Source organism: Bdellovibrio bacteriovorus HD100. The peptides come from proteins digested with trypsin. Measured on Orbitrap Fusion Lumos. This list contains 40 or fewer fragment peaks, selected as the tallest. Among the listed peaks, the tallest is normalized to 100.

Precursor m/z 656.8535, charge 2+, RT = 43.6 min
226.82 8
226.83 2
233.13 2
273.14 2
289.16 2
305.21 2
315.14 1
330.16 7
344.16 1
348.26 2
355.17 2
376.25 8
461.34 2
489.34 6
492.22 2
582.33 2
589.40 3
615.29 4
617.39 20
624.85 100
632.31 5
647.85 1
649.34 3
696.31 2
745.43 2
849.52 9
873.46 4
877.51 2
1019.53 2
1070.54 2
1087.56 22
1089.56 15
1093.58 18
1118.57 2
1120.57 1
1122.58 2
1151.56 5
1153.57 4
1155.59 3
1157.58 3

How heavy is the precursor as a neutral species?
1311.692 Da, calculated as (m/z − 1.00728) × 2.

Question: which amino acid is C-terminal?
R = arginine.

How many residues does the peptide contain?
It has 9 residues.

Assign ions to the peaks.
prec-CH4SO++	624.85
b3	617.39
a5	849.52
b1	376.25
b2	489.34
y6-CH4SO	632.31
y8-CH4SO	873.46
a3	589.40
cleaved tag	305.21
a1	348.26
b5	877.51
y3	289.16
a2	461.34
y6	696.31
b8-H2O	1120.57
prec-H2O++	647.85

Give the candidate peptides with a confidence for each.
#1 [+304.2071]-ALQPYM[+15.9949]GGR - confident, 99%